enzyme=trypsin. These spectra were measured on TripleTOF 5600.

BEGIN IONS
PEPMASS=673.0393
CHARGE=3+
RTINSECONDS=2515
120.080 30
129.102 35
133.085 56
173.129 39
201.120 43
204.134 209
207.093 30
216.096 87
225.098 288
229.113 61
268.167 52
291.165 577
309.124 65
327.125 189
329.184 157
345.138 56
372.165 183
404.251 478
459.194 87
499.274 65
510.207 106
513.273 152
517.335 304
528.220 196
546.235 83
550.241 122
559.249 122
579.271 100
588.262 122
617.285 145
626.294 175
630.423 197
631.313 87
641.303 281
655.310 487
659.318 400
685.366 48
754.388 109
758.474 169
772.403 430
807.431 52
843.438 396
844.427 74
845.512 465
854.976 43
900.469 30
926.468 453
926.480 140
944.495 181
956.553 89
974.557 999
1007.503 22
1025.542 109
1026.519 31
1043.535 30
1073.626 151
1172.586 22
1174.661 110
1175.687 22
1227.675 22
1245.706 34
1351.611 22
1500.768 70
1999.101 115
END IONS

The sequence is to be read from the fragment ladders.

The precursor m/z of 673.0393 at charge 3+ translates to a neutral mass of 2016.096 Da.

y series, C-terminal end first, starting from the mass of water plus a proton (19.018):
y2 204.134: +185.116 = a mass that would fit G + K
y3 291.165: +87.031 = S
y4 404.251: +113.086 = L/I
y5 517.335: +113.084 = L/I
y6 630.423: +113.088 = L/I
y7 758.474: +128.051 = Q
y8 845.512: +87.038 = S
y9 974.557: +129.045 = E
y10 1073.626: +99.069 = V
y11 1174.661: +101.035 = T
y12 1245.706: +71.045 = A
Last y -> MH+ (whole peptide): 771.40 = a gap (residues unknown)

Reading the b ions from the N-terminus, with a proton (1.007) as the start:
b2 225.098: +224.091 = a mass that would fit H + S
b3 372.165: +147.067 = F
b4 459.194: +87.029 = S
b5 546.235: +87.041 = S
b6 659.318: +113.083 = L/I
b7 772.403: +113.085 = L/I
b8 843.438: +71.035 = A
b9 944.495: +101.057 = T
b11 1172.586: +228.091 = a mass that would fit M + P, or N + N
b 1500.768: +328.182 = a gap (residues unknown)

From these steps alone: [224.091]FSSLLATVESQLLLS[185.116]. I and L are not distinguished.

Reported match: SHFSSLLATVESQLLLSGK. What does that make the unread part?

- SH: calculated 224.091, observed 224.091
- GK: calculated 185.116, observed 185.116
Its calculated mass is 2016.089 Da, and the precursor gives 2016.096.

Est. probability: 99%
What each peak is:
y9 974.557
y3 291.165
y4 404.251
y8 845.512
b9-H2O 926.468
b7 772.403
b6 659.318
b8 843.438
y5 517.335
b2 225.098
b6-H2O 641.303
y2 204.134
y6 630.423
b5-H2O 528.220
b3 372.165
b9 944.495
y7 758.474
int. SQL 329.184
b10-H2O^2 513.273
y10 1073.626
y11 1174.661
b7-H2O 754.388
b10-H2O 1025.542
y9-H2O 956.553
b4 459.194
int. SQ 216.096
b5 546.235
b14 1500.768
int. ESQ 345.138
b15^2 807.431
b16-H2O^2 854.976
y1-H2O 129.102
y12 1245.706
F immonium 120.080
b10 1043.535
b11 1172.586
y12-H2O 1227.675